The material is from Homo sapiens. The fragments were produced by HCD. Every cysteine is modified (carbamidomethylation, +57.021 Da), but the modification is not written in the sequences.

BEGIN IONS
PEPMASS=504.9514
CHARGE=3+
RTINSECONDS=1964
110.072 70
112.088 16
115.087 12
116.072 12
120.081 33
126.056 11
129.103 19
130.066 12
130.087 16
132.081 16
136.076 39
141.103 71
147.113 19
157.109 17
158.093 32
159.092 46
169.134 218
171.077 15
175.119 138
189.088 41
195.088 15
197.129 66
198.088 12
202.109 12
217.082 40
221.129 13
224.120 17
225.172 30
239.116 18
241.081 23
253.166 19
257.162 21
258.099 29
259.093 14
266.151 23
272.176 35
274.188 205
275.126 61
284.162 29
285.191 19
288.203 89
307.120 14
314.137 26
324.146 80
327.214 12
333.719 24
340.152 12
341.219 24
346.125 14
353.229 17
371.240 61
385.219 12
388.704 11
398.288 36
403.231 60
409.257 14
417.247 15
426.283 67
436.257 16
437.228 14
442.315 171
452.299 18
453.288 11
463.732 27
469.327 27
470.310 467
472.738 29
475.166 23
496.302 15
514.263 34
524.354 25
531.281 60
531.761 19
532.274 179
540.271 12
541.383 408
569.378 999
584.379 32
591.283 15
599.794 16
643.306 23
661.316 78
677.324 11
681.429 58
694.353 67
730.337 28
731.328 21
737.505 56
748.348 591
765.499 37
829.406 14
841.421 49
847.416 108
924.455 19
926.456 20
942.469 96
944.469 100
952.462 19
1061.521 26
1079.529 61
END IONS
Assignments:
- y1 +R, 175.119
- y2 +V, 274.188
- y3 +E, 403.231
- y4 +E, 532.274
- y5 +E, 661.316
- y6 +S, 748.348
- y7 +V, 847.416
- y8 +P, 944.469
- y8^2+, 472.738
- b3 +RLT, 371.240
- b4 +V, 470.310
- b5 +V, 569.378
- b5^2+, 285.191
- b6^2+ +P, 333.719
- b7 +V, 765.499
- y1-H2O, 157.109
- y1-NH3, 158.093
- y2-NH3, 257.162
- y3-H2O, 385.219
- y4-H2O, 514.263
- y5-H2O, 643.306
- y6-H2O, 730.337
- y6-NH3, 731.328
- y7-H2O, 829.406
- y8-H2O, 926.456
- y8-H2O^2+, 463.732
- b2-NH3, 253.166
- b3-H2O, 353.229
- b4-H2O, 452.299
- a4, 442.315
- a5, 541.383
- a7, 737.505
- internal VP-CO, 169.134
- internal SE-CO, 189.088
- internal VP, 197.129
- internal SE, 217.082
- internal EE-H2O, 241.081
- internal EE, 259.093
- internal PVS-H2O, 266.151
- internal PVS, 284.162
- internal SEE, 346.125
- internal SEEE, 475.166
- imm R-NH3, 112.088
Rank 1: RLTVVPVSEEEVR
ID confidence: 99%
Other contenders: n/a
PTMs: none | Precursor error: +1.1 ppm | Cleavages seen: 10 of 12 | Species: Homo sapiens | Neutral mass: 1511.832 Da